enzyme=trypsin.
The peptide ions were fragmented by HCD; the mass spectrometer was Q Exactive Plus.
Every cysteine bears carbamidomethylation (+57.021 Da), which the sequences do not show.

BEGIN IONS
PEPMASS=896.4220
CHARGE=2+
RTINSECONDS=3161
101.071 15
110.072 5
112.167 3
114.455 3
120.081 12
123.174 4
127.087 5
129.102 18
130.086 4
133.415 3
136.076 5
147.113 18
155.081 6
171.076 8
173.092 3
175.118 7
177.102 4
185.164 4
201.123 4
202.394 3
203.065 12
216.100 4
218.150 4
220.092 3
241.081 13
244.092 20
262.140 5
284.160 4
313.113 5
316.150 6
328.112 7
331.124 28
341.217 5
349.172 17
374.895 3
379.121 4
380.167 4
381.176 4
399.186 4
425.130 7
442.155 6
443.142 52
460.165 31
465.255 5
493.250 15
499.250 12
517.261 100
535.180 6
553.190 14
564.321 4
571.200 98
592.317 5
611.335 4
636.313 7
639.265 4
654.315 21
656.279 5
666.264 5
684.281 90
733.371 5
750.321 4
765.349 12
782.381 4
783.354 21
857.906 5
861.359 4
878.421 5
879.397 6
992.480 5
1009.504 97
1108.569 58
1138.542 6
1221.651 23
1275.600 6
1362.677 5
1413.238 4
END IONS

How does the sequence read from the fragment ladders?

Neutral precursor mass: 1790.829 Da, from m/z 896.4220 at charge 2+.

Stepping through the y ions from the C-terminus, beginning from water plus a proton (19.018):
y1 147.113: +128.095 = K
y2 262.140: +115.027 = D
y3 349.172: +87.032 = S
y5 517.261: +168.089 = a gap consistent with A + P
y6 654.315: +137.054 = H
y7 782.381: +128.066 = Q
y9 1009.504: +227.123 = a gap consistent with A + R, or L/I + N, or Q + V
y10 1108.569: +99.065 = V
y11 1221.651: +113.082 = L/I
Mass difference, last y ion to MH+: 570.19 = a gap (residues unknown)

Here is the b series, read from the N-terminus and starting from a proton (1.007):
b ion 241.081: +240.074 = a gap (residues unknown)
b ion 328.112: +87.031 = S
b ion 443.142: +115.030 = D
b ion 571.200: +128.058 = Q
b ion 684.281: +113.081 = L/I
b ion 783.354: +99.073 = V
b ion 1138.542: +355.188 = a gap (residues unknown)
b ion 1275.600: +137.058 = H

Putting the steps together: (240.074 Da)SDQLV(227.123 Da)QH(168.089 Da)SDK. This is not a full sequence. Read L as L or I.

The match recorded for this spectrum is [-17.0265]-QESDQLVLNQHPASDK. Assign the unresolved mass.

The gap of 240.074 is [-17.0265]-QE, calculated 240.075.
The gap of 227.123 is LN, calculated 227.127.
The gap of 168.089 is PA, calculated 168.090.
The peptide's calculated mass is 1790.844 Da.

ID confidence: 0.90
Interpreted peaks: 517.261 is y5, 571.200 is b5, 1009.504 is y9, 684.281 is b6, 1108.569 is y10, 443.142 is b4, 460.165 is ESDQ internal, 331.124 is SDQ internal, 1221.651 is y11, 783.354 is b7, 654.315 is y6, 244.092 is DQ internal, 147.113 is y1, 129.102 is y1-H2O, 349.172 is y3, 101.071 is immonium Q, 493.250 is LNQH internal, 553.190 is b5-H2O, 241.081 is b2, 499.250 is y5-H2O, 765.349 is b7-H2O, 203.065 is SD internal, 328.112 is b3, 425.130 is b4-H2O, 636.313 is y6-H2O, 1138.542 is b10, 1275.600 is b11, 879.397 is b8-NH3, 262.140 is y2, 666.264 is b6-H2O, 110.072 is immonium H, 878.421 is b8-H2O, 992.480 is b9-H2O, 341.217 is QLV internal, 313.113 is SDQ-H2O internal, 130.086 is y1-NH3, 216.100 is DQ-CO internal, 782.381 is y7, 611.335 is y11 2+, 380.167 is NQH internal